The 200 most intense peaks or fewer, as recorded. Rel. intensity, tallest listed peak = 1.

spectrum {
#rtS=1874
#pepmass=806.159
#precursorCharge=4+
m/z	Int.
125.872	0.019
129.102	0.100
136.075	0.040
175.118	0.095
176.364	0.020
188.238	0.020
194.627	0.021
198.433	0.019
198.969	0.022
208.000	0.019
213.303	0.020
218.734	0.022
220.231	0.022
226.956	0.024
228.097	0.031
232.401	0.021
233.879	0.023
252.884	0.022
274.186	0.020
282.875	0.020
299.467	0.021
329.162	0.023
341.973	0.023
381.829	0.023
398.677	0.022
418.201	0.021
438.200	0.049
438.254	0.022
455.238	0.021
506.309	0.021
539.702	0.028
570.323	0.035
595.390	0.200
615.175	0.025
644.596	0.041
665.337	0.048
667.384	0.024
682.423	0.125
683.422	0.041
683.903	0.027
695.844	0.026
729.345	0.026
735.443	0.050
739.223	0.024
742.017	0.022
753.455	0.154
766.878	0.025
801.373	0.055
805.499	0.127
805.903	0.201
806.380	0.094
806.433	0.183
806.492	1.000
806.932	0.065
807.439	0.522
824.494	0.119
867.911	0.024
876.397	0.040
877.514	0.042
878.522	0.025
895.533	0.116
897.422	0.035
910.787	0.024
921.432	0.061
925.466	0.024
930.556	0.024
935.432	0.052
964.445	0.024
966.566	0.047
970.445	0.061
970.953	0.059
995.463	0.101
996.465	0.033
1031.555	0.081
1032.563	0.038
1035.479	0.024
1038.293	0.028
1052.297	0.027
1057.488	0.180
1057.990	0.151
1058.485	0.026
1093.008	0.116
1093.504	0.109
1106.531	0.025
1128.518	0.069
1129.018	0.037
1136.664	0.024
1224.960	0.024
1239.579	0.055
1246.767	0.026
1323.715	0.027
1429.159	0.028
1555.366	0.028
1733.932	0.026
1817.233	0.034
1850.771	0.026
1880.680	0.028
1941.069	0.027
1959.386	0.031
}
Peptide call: ASSPPPKTEAASDPQHPAASEGAAAAAASPPLLR
Match confidence: 90%
Modifications: none | Molecular formula: C138H221N41O48 | Theoretical neutral mass: 3220.6113 Da | Share of listed intensity explained: 30% | Bond coverage: 12 of 33 | Protein match: Synaptic vesicle membrane protein VAT-1 homolog (VAT1, Q99536) | Species: Homo sapiens | Precursor neutral mass: 3220.607 Da | Order not shown by the fragments: A1-D13, P14-H16, P17-S20, E21-G22, P30-L33
Identified fragments: y1 at 175.118, y5 at 595.390, y6 at 682.423, y7 at 753.455, y8 at 824.494, y9 at 895.533, y10 at 966.566, b13 at 1239.579, b16²⁺ at 801.373, b20²⁺ at 964.445, b22²⁺ at 1057.488, b23²⁺ at 1093.008, b24²⁺ at 1128.518, y7-H2O at 735.443, y9-H2O at 877.514, b3-H2O at 228.097, b12-H2O at 1106.531, y6 iso1 at 683.422, y9-H2O iso1 at 878.522, b22²⁺ iso1 at 1057.990, b22²⁺ iso2 at 1058.485, b23²⁺ iso1 at 1093.504, b24²⁺ iso1 at 1129.018

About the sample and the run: Organism(s): Homo sapiens. Experimental condition: clinical group: histologically normal; time: fetal; material: testis; extract: basic reversed-phase peptide fractionation; method: basic reversed-phase fractionation, LTQ Orbitrap Elite; fraction: 21. MS/MS fragmentation: HCD.